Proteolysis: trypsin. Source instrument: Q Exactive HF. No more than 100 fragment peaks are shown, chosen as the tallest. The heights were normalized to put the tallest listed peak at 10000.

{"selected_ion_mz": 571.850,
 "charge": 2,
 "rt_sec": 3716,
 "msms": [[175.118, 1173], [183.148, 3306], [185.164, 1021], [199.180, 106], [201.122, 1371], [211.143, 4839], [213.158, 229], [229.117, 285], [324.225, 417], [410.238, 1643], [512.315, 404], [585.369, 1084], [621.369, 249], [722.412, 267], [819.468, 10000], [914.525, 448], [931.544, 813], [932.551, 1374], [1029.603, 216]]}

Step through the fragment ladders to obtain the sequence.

Precursor m/z 571.850 at 2+ works out to 1141.685 Da neutral mass.

In the y series, reading runs from the C-terminus and begins at water plus a proton (19.018):
y1 175.118: +156.100 = R
y ion 621.369: +446.251 = a stretch that the mass alone does not identify
y ion 722.412: +101.043 = T
y ion 819.468: +97.056 = P
y ion 932.551: +113.083 = L/I
y ion 1029.603: +97.052 = P
Going from the last y ion to the whole peptide (MH+): 113.09 = L/I

b ions read from the N-terminal end; the starting point is a proton (1.007):
b2 211.143: +210.136 = tentatively L/I + P, order unknown
b3 324.225: +113.082 = L/I

Reading, N- to C-terminus: LPLPT[446.251 Da]R (unresolved stretches are given as masses). L is written for L/I.

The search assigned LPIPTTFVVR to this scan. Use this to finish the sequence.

The gap of 446.251 is TFVV, calculated 446.253.
Its calculated mass is 1141.686 Da, and the precursor gives 1141.685.

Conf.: 0.99
Peak identities:
ion	m/z
y1	175.118
a2	183.148
b2	211.143
b3	324.225
y7 2+	410.238
y5	621.369
y6	722.412
y7	819.468
y8	932.551
y9	1029.603